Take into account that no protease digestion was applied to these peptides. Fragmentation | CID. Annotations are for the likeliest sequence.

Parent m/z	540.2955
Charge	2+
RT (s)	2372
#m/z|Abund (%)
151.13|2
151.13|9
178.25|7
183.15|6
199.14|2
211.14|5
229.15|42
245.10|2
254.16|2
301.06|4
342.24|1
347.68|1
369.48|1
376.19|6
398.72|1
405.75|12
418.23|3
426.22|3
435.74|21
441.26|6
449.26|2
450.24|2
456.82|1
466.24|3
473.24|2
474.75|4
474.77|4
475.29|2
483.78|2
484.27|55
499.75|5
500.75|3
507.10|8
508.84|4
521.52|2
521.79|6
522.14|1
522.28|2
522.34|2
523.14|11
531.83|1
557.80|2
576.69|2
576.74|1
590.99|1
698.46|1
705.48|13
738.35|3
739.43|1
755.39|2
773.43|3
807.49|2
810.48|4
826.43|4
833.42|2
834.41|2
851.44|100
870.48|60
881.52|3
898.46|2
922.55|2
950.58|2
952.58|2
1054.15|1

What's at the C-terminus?
L/I (leucine or isoleucine).

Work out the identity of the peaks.
y2 +PL (229.15); y3 +L (342.24); y7 (755.39); y8 +A (826.43); b2 +RP (254.16); b7 (738.35); b8 +L (851.44); b8(2+) (426.22); b9(2+) +P (474.75); y2-18 (211.14); b8-18 (833.42); b8-17 (834.41); b9-17(2+) (466.24)

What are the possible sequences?
RPAPSDNLPL
ID confidence: 99%

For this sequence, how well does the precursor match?
With a calculated m/z of 540.2958, the error comes to -0.6 ppm.

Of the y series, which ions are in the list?
y2, y3, y7 and y8.

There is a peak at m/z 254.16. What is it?
The ion b2 gives the peak at m/z 254.16; it corresponds to the first 2 residues (RP), charge 1+.